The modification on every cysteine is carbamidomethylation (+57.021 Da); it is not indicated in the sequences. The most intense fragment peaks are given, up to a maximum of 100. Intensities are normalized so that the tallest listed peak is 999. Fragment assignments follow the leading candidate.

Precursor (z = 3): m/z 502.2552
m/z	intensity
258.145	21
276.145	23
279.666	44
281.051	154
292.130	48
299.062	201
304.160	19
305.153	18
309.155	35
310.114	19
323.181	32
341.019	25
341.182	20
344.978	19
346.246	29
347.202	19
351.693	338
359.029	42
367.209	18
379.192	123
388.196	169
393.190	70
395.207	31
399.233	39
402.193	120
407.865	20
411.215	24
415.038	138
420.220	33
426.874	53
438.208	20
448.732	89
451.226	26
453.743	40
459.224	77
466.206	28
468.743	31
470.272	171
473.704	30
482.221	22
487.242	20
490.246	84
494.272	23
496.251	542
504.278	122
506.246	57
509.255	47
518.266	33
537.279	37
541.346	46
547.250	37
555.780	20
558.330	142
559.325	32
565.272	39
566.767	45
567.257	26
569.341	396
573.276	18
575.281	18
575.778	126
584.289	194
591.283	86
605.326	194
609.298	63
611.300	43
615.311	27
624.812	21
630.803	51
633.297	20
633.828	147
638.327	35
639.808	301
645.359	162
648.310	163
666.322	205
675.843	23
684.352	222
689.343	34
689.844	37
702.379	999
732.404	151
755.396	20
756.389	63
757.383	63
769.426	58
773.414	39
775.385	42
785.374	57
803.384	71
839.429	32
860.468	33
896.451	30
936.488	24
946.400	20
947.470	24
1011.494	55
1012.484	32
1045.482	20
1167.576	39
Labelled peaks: y6 702.379, parent-H2O^3 496.251, y6^2 351.693, y13^2 684.352, b7 666.322, y5 605.326, y11^2 584.289, b7-H2O 648.310, y12^2 633.828, y11-NH3^2 575.778, y4 504.278, b8^2 402.193, y8^2 448.732, b6-H2O 591.283, b8 803.384, b8-H2O^2 393.190, b6 609.298, y9^2 506.246, b8-H2O 785.374, y9 1011.494, a8 775.385, y3-H2O 399.233, y11 1167.576, a7 638.327, y7^2 420.220, y7 839.429, b4 395.207, y8 896.451, y7-H2O^2 411.215, b5 494.272, y13-NH3^2 675.843, y12-H2O^2 624.812, int TVG 258.145, y10^2 555.780, int DGH 310.114, y2 304.160, y11-H2O^2 575.281, a4 367.209, b6^2 305.153
Interpretation: HTVGVDGHPTSIER
Assignment confidence: 0.99
Modified residues: none; Calculated monoisotopic mass: 1503.7430 Da; Precursor mass error: +0.5 ppm; Source protein: Conserved domain protein (MXAN_1034, Q1DDH8); Species: Myxococcus xanthus; Neutral mass: 1503.744 Da; Cleavage: one end was not made by the enzyme; Residues the ladder does not order: S11-I12, E13-R14

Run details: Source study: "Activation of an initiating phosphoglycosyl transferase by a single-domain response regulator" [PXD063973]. The sample was obtained from Myxococcus xanthus DK 1622. Recorded for this sample: strain: DK1622 background; material: cells. Enzyme: trypsin. The fragmentation method was HCD, and the measurements were made on Orbitrap Exploris 480.